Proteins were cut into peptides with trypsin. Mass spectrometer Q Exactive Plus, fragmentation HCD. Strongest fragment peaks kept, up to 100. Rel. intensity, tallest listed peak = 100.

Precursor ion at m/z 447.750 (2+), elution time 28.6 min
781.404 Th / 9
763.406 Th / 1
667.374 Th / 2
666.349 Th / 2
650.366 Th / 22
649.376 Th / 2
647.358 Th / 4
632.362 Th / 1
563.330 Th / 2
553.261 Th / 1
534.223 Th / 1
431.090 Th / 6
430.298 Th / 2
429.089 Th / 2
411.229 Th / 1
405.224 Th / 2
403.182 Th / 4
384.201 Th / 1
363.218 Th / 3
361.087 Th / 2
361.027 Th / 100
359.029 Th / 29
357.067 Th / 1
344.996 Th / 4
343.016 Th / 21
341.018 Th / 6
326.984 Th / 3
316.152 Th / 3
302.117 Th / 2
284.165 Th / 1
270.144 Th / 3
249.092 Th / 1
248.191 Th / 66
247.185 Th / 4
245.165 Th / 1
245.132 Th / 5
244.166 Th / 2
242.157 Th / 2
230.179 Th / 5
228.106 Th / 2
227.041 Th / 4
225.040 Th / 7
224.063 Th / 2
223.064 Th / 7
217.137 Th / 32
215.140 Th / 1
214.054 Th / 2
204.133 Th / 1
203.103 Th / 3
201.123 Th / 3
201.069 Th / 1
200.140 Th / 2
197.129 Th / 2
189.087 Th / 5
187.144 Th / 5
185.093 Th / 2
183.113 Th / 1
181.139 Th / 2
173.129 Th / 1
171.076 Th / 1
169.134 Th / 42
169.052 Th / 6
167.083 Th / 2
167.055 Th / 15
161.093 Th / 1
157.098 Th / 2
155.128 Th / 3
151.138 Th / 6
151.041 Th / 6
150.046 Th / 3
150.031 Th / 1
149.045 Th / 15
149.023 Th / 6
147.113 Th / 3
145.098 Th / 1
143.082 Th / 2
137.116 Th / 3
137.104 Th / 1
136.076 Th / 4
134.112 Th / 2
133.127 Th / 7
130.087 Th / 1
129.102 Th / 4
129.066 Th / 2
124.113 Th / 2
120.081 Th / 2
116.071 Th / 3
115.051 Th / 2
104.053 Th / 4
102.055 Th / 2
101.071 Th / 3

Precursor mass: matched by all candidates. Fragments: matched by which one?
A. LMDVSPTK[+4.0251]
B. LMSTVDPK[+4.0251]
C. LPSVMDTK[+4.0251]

Answer: B, LMSTVDPK[+4.0251]. Count of matched b and y ions: 4 for A, 7 for B and 2 for C.

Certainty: 99%
Fragment annotation: 104.053 imm. M; 133.127 y_1-H2O; 134.112 y_1-NH3; 151.138 y_1; 217.137 a_2; 230.179 y_2-H2O; 245.132 b_2; 248.191 y_2; 316.152 TVD internal; 363.218 y_3; 403.182 STVD internal; 563.330 y_5; 632.362 y_6-H2O; 650.366 y_6; 781.404 y_7